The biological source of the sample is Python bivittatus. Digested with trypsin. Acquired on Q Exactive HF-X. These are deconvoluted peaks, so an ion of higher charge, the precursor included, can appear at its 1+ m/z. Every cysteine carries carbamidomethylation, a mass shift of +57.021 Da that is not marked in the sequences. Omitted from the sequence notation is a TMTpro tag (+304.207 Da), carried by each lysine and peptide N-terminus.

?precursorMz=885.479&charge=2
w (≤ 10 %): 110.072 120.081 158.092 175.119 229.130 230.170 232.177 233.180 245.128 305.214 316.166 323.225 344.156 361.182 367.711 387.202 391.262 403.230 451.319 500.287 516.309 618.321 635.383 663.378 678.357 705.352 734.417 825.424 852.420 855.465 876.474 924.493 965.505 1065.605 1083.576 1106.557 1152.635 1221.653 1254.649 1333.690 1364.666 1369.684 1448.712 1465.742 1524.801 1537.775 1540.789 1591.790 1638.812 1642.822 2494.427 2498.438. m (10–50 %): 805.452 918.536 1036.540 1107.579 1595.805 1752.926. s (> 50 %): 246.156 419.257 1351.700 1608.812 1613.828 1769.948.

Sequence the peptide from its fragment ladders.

Precursor neutral mass is 1768.943 Da (m/z 885.479, charge state 2+).

The y series is read from the C-terminus and starts from water plus a proton (19.018):
y1 175.119: +156.101 = R
y2 246.156: +71.037 = A
y3 361.182: +115.026 = D
y ion 618.321: +257.139 = a gap consistent with R + T
y ion 705.352: +87.031 = S
y ion 852.420: +147.068 = F
y ion 965.505: +113.085 = L/I
y ion 1036.540: +71.035 = A
y ion 1107.579: +71.039 = A
y ion 1254.649: +147.070 = F
y ion 1351.700: +97.051 = P
From: last y ion; to: whole peptide (MH+); difference: 418.25 = N with the terminal +304.21

Here is the b series, read from the N-terminus and starting from a proton (1.007):
b1 419.257: +418.250 = N with the terminal +304.21
b2 516.309: +97.052 = P
b3 663.378: +147.069 = F
b4 734.417: +71.039 = A
b5 805.452: +71.035 = A
b6 918.536: +113.084 = L/I
b7 1065.605: +147.069 = F
b8 1152.635: +87.030 = S
b ion 1524.801: +372.166 = perhaps W + W
Delta (MH+ - H2O - last b): 227.14 = a gap consistent with A + R, or L/I + N, or Q + V

The steps fix NPFAALFS[257.139]DAR, where a mass stands for residues that they leave open. Each L may be isoleucine.

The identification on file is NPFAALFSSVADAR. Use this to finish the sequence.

257.139 = SVA (calculated 257.138)
Calculated mass 1768.943 Da; observed 1768.943 Da.

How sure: 0.99
Ions assigned: F immonium (120.081) | y(1)-NH3 (158.092) | y(1) (175.119) | y(2)-NH3 (229.130) | int. PF (245.128) | y(2) (246.156) | tag ion (305.214) | int. PFA (316.166) | y(3)-NH3 (344.156) | y(3) (361.182) | int. PFAA (387.202) | a(1) (391.262) | b(1) (419.257) | int. PFAAL (500.287) | b(2) (516.309) | y(6) (618.321) | a(3) (635.383) | b(3) (663.378) | y(7) (705.352) | b(4) (734.417) | b(5) (805.452) | y(8) (852.420) | precursor-H2O^2 (876.474) | b(6) (918.536) | y(9) (965.505) | y(10) (1036.540) | b(7) (1065.605) | y(11) (1107.579) | b(8) (1152.635) | b(9)-H2O (1221.653) | y(12) (1254.649) | y(13)-H2O (1333.690) | y(13) (1351.700) | b(12) (1524.801) | precursor (1769.948)